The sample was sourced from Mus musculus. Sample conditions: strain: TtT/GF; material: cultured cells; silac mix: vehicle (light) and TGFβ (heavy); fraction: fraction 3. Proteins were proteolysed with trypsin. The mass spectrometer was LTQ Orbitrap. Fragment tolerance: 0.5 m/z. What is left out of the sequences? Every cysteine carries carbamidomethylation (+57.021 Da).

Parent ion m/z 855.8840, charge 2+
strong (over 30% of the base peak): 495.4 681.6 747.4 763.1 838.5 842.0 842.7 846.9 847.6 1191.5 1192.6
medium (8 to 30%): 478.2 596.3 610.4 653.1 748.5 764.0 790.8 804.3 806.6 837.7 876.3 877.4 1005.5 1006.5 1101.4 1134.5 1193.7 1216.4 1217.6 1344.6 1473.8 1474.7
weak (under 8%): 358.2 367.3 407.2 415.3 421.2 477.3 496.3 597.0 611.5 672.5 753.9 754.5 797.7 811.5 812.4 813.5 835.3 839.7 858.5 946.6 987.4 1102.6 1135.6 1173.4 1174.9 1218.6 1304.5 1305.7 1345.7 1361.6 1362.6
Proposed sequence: VSYGIGEEEHDQEGR[+6.0201] 99%
Precursor mass error: -3.1 ppm
Backbone bonds with an ion: 13 of 14
From protein: DNA repair nuclease/redox regulator APEX1 (Apex1, P28352)
Protein positions: 141-155
Precursor neutral mass: 1709.753 Da
Order not fixed by the main ion series: G14-R15
Assigned peaks: 367.3 y3+ +EGR[+6.0201], 495.4 y4+ +Q, 610.4 y5+ +D, 747.4 y6+ +H, 876.3 y7+ +E, 1005.5 y8+ +E, 1134.5 y9+ +E, 1191.5 y10+ +G, 596.3 y10++, 1304.5 y11+ +I, 653.1 y11++, 1361.6 y12+ +G, 681.6 y12++, 763.1 y13++ +Y, 806.6 y14++ +S, 407.2 b4+, 835.3 b8+, 1101.4 b10+ +EH, 1216.4 b11+ +D, 1344.6 b12+ +Q, 1473.8 b13+ +E, 477.3 y4-H2O+, 478.2 y4-NH3+, 858.5 y7-H2O+, 987.4 y8-H2O+, 1173.4 y10-H2O+, 946.6 b9-H2O+, 846.9 prec-H2O++, 496.3 y4+ isotope, 611.5 y5+ isotope, 748.5 y6+ isotope, 877.4 y7+ isotope, 1006.5 y8+ isotope, 1102.6 b10+ isotope, 1135.6 y9+ isotope, 1192.6 y10+ isotope, 1217.6 b11+ isotope, 1345.7 b12+ isotope, 1362.6 y12+ isotope, 1474.7 b13+ isotope